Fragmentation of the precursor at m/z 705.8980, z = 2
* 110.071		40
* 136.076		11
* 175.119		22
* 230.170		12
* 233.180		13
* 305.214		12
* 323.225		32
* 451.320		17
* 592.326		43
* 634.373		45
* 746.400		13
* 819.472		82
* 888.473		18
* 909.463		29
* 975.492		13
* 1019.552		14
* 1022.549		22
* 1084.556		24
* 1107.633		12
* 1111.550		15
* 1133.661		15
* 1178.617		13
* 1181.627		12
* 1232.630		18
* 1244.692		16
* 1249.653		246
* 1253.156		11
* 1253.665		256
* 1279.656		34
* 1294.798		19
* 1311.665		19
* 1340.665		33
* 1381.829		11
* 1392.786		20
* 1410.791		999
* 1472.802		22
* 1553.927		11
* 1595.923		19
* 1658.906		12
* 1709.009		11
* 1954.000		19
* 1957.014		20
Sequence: (tmtpro)-SAEPGYLLTR, probability 90%
Formula: C57[13C]7H104N14[15N]2O19 | Theoretical neutral mass: 1409.7839 Da | Error: -1.8 ppm | Share of listed intensity explained: 54% | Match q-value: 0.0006 | Measured neutral mass: 1409.781 Da | Stretches of unproven order: A2-E3, P4-G5, L8-T9
Assigned peaks: 1410.791 = precursor+, 819.472 = y7+, 592.326 = b3+, 909.463 = b6+, 175.119 = y1+, 1022.549 = b7+, 1019.552 = y9+, 746.400 = b5+, 305.214 = whole tag, 136.076 = immonium Y

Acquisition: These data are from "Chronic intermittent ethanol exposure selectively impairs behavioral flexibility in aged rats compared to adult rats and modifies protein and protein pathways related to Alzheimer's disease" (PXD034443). Sampled organism(s): Rattus norvegicus. Conditions of this sample: material: hippocampus; time: aged (70 weeks old at start); tmt mix: ethanol gavage and water gavage rats; fraction: 24. Cleavage enzyme: trypsin. Run on Q Exactive HF.